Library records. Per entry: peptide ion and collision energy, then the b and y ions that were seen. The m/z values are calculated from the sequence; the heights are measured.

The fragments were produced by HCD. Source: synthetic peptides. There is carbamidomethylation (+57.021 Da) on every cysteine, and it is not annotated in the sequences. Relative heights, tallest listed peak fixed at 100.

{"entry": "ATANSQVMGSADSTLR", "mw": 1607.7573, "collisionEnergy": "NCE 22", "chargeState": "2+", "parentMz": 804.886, "data": [[173.092,7,"b(2)"],[175.119,7,"y(1)"],[358.172,11,"b(4)"],[445.204,10,"b(5)"],[476.283,13,"y(4)"],[573.263,12,"b(6)"],[591.310,11,"y(5)"],[662.347,14,"y(6)"],[672.331,25,"b(7)"],[683.325,8,"y(13)++"],[718.844,20,"y(14)++"],[749.379,18,"y(7)"],[769.367,9,"y(15)++"],[803.372,14,"b(8)"],[806.400,82,"y(8)"],[860.393,6,"b(9)"],[937.441,100,"y(9)"],[947.425,7,"b(10)"],[1036.509,60,"y(10)"],[1164.568,24,"y(11)"],[1220.521,5,"b(13)"],[1251.600,15,"y(12)"],[1365.643,7,"y(13)"]]}

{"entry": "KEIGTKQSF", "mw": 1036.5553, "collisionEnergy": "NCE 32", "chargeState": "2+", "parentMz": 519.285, "data": [[166.086,61,"y(1)"],[253.118,76,"y(2)"],[258.145,24,"b(2)"],[329.200,5,"b(6)++"],[371.229,44,"b(3)"],[381.177,17,"y(3)"],[393.229,13,"b(7)++"],[436.745,31,"b(8)++"],[509.272,32,"y(4)"],[529.298,32,"b(5)"],[610.320,16,"y(5)"],[657.393,52,"b(6)"],[667.341,80,"y(6)"],[780.425,100,"y(7)"],[785.452,24,"b(7)"],[872.484,7,"b(8)"],[909.468,53,"y(8)"]]}

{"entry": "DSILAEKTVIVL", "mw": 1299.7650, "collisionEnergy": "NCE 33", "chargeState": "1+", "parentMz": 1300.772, "data": [[203.066,5,"b(2)"],[316.150,68,"b(3)"],[429.234,62,"b(4)"],[500.271,60,"b(5)"],[629.314,46,"b(6)"],[672.465,17,"y(6)"],[757.409,20,"b(7)"],[801.508,5,"y(7)"],[858.457,100,"b(8)"],[872.545,3,"y(8)"],[957.525,48,"b(9)"],[1070.609,30,"b(10)"],[1169.678,10,"b(11)"],[1185.745,2,"y(11)"]]}

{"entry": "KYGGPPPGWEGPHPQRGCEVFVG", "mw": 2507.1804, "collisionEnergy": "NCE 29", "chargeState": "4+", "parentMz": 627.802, "data": [[136.074,14,"imm(Y)"],[175.108,22,"y(2)"],[252.134,7,"b(5)++"],[292.166,5,"b(2)"],[300.661,10,"b(6)++"],[349.187,5,"b(3)"],[406.208,42,"b(4)"],[503.261,36,"b(5)"],[600.297,9,"b(17)+++"],[600.314,9,"b(6)"],[680.825,5,"b(13)++"],[696.655,39,"b(19)+++"],[720.346,17,"y(13)++"],[720.674,11,"y(20)+++"],[729.678,99,"b(20)+++"],[754.388,15,"b(8)"],[778.701,100,"b(21)+++"],[784.867,6,"y(14)++"],[811.723,5,"b(22)+++"],[877.907,10,"y(15)++"],[906.418,14,"y(16)++"],[954.944,24,"y(17)++"],[1044.479,6,"b(19)++"],[1069.510,4,"b(10)"],[1080.508,4,"y(20)++"],[1094.013,14,"b(20)++"],[1167.547,4,"b(21)++"]]}

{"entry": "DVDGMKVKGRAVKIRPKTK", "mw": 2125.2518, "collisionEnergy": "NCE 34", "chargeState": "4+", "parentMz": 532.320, "data": [[126.090,3,"y(3)+++"],[147.113,67,"y(1)"],[215.103,19,"b(2)"],[248.160,9,"y(2)"],[387.151,6,"b(4)"],[494.331,6,"y(13)+++"],[537.030,13,"y(14)+++"],[580.710,10,"y(15)+++"],[599.717,40,"y(16)+++"],[627.412,6,"y(11)++"],[638.059,100,"y(17)+++"],[691.459,13,"y(12)++"],[740.994,23,"y(13)++"],[805.041,14,"y(14)++"]]}

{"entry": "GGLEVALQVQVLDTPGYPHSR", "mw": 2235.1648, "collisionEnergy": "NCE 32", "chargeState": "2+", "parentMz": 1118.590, "data": [[228.134,18,"b(3)"],[357.177,21,"b(4)"],[456.245,15,"b(5)"],[496.263,49,"y(4)"],[527.282,22,"b(6)"],[640.366,24,"b(7)"],[716.347,9,"y(6)"],[768.425,14,"b(8)"],[813.400,67,"y(7)"],[867.493,15,"b(9)"],[914.448,100,"y(8)"],[1029.475,31,"y(9)"],[1094.620,8,"b(11)"],[1142.559,55,"y(10)"],[1241.627,38,"y(11)"],[1369.686,67,"y(12)"],[1468.754,60,"y(13)"],[1596.813,37,"y(14)"],[1709.897,30,"y(15)"],[1780.934,21,"y(16)"]]}

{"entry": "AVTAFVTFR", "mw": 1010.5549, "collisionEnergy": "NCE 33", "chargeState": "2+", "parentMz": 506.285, "data": [[171.113,35,"b(2)"],[175.119,13,"y(1)"],[272.160,13,"b(3)"],[322.187,6,"y(2)"],[335.190,3,"y(5)++"],[343.198,2,"b(4)"],[370.708,1,"y(6)++"],[421.232,1,"y(7)++"],[423.235,28,"y(3)"],[490.266,1,"b(5)"],[522.303,43,"y(4)"],[669.372,86,"y(5)"],[740.409,45,"y(6)"],[841.457,100,"y(7)"],[940.525,1,"y(8)"]]}

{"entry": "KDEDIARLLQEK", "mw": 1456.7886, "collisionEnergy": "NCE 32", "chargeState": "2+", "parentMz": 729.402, "data": [[147.113,63,"y(1)"],[244.129,34,"b(2)"],[276.155,48,"y(2)"],[373.172,18,"b(3)"],[404.214,18,"y(3)"],[471.256,9,"b(8)++"],[485.806,9,"y(8)++"],[488.199,42,"b(4)"],[517.298,16,"y(4)"],[527.798,16,"b(9)++"],[543.319,6,"y(9)++"],[591.828,49,"b(10)++"],[601.283,20,"b(5)"],[607.841,93,"y(10)++"],[630.382,13,"y(5)"],[656.349,55,"b(11)++"],[665.354,84,"y(11)++"],[786.483,25,"y(6)"],[828.421,21,"b(7)"],[857.520,51,"y(7)"],[941.505,18,"b(8)"],[970.604,56,"y(8)"],[1054.589,53,"b(9)"],[1085.631,46,"y(9)"],[1182.648,50,"b(10)"],[1214.674,58,"y(10)"],[1311.690,37,"b(11)"],[1329.701,100,"y(11)"]]}